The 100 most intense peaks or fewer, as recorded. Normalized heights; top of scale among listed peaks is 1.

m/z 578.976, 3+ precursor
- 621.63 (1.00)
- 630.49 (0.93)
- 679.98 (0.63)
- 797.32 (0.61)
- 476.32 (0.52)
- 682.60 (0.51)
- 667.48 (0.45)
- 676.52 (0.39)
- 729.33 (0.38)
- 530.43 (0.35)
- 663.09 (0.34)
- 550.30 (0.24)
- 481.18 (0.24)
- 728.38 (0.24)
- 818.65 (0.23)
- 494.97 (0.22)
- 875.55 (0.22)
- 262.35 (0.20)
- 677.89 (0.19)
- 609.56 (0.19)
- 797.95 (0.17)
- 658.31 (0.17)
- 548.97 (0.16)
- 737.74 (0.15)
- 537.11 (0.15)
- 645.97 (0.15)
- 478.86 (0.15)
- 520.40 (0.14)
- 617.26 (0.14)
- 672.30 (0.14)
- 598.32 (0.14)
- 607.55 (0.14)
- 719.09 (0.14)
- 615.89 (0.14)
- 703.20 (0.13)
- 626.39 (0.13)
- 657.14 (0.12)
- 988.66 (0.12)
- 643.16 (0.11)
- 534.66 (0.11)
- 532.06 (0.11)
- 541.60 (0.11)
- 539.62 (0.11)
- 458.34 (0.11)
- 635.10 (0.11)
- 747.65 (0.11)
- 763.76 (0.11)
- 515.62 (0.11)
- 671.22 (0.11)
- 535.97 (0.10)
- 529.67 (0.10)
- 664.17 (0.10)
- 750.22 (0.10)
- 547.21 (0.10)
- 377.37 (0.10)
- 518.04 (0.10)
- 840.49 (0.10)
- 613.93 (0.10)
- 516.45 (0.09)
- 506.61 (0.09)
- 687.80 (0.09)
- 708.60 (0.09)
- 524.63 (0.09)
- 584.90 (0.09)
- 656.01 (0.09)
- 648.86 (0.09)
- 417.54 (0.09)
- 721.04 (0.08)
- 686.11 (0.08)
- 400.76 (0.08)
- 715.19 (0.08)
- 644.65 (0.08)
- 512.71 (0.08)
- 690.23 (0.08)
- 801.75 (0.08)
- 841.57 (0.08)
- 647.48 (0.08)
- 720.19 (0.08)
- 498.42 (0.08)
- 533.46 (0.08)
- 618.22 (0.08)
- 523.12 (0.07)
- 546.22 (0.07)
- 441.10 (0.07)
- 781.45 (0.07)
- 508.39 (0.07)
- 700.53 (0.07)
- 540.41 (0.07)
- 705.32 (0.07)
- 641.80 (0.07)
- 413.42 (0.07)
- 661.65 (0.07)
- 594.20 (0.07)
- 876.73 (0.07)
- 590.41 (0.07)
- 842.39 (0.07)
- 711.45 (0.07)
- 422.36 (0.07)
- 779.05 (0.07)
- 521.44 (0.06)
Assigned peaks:
262.35 → y2
377.37 → y3
476.32 → y4
676.52 → y6
797.32 → y15(2+)
533.46 → b5
818.65 → b8
875.55 → b9
530.43 → b11(2+)
630.49 → b13(2+)
679.98 → b14(2+)
737.74 → b15(2+)
621.63 → b13-18(2+)
494.97 → y10(2+) or b10(2+)
747.65 → y7 or b7
988.66 → y10 or b10
876.73 → b9 13C
Hits: {"AAARYDVAGLATVVDSR": 0.99}
Modifications: none
Molecular formula: C74H123N23O25
Theoretical neutral mass: 1733.9060 Da
Matched intensity: 37%
Cleavages seen: 8 of 16
Observed mass: 1733.906 Da
Residues whose order the peaks leave open: A3-Y5, D6-A8, L10-A11, T12-V13, S16-R17

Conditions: Origin (species): Haloferax volcanii. Protein digestion was performed with trypsin. Instrument: LTQ Orbitrap Velos (fragmentation by CID). Fragment masses are of low resolution, good to about 0.5 m/z.